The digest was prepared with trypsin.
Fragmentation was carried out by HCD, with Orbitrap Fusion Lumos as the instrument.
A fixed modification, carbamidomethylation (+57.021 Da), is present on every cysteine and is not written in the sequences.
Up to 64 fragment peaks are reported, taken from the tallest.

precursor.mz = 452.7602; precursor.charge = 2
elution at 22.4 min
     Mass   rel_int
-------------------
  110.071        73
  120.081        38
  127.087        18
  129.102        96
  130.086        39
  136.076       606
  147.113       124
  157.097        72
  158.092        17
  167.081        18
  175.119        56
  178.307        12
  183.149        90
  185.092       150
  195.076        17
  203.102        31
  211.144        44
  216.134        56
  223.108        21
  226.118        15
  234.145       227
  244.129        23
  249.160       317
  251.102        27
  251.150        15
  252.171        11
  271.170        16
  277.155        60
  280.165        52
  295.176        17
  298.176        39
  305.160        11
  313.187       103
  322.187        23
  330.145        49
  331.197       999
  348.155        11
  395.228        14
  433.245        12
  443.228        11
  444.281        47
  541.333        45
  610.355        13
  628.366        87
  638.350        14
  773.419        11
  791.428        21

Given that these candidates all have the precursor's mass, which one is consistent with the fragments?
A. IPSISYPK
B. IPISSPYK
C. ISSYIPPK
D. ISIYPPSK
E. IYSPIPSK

E, peptide IYSPIPSK. The matched b and y ions number 4 for A, 3 for B, 2 for C, 4 for D and 9 for E.

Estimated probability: 99%
Interpreted peaks:
331.197: y3
136.076: imm. Y
249.160: a2
234.145: y2
185.092: internal-SP
147.113: y1
313.187: y3-18
129.102: y1-18
183.149: internal-PI-28
628.366: y6
157.097: internal-SP-28
277.155: b2
216.134: y2-18
280.165: internal-SPI-18
330.145: internal-YSP-18
444.281: y4
541.333: y5
211.144: internal-PI
298.176: internal-SPI
130.086: y1-17
251.102: internal-YS
791.428: y7
223.108: internal-YS-28
167.081: internal-SP-18
271.170: y5^2
395.228: internal-SPIP
610.355: y6-18
773.419: y7-18
348.155: internal-YSP
443.228: b4-18